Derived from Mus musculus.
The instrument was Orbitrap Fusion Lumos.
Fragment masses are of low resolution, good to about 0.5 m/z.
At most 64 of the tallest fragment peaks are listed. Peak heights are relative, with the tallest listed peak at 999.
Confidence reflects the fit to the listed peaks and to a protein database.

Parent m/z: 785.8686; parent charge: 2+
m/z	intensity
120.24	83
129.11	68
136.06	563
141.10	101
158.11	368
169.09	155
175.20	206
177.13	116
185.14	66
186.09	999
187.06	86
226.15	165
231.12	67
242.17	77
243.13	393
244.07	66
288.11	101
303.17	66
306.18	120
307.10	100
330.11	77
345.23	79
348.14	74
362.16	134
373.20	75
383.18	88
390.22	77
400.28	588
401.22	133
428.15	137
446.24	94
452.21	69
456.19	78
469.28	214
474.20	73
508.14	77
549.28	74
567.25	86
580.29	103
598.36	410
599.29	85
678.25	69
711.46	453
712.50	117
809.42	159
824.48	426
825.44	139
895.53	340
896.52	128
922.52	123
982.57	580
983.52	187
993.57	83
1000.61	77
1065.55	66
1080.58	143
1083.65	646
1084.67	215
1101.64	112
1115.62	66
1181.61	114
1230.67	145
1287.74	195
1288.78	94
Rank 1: NAGFTSALLES(+79.97)PQR
Estimated probability: 0.99
Also possible: none close
Modifications: phosphorylation on S11
Chemical formula: C64H104N19O25P
Monoisotopic mass: 1569.7188 Da
Mass error: +2.4 ppm
Share of listed intensity explained: 77%
Organism: Mus musculus
Order not fixed by the main ion series: N1-A2, L9-E10
Peak labels: 120.24: Imm-F, 158.11: a2, 169.09: b2-NH3, 175.20: y1, 186.09: b2, 226.15: b3-NH3, 243.13: b3, 303.17: y2, 362.16: a4, 373.20: b4-NH3, 383.18: y3-NH3, 390.22: b4, 400.28: y3, 401.22: y3 M+1, 469.28: y4-H3PO4, 474.20: b5-NH3, 549.28: y4-H2O, 567.25: y4, 598.36: y5-H3PO4, 599.29: y5-H3PO4 M+1, 678.25: y5-H2O, 711.46: y6-H3PO4, 712.50: y6-H3PO4 M+1, 809.42: y6, 824.48: y7-H3PO4, 825.44: y7-H3PO4 M+1, 895.53: y8-H3PO4, 896.52: y8-H3PO4 M+1, 922.52: y7, 982.57: y9-H3PO4, 983.52: y9-H3PO4 M+1, 993.57: y8, 1080.58: y9, 1083.65: y10-H3PO4, 1084.67: y10-H3PO4 M+1, 1181.61: y10, 1230.67: y11-H3PO4, 1287.74: y12-H3PO4, 1288.78: y12-H3PO4 M+1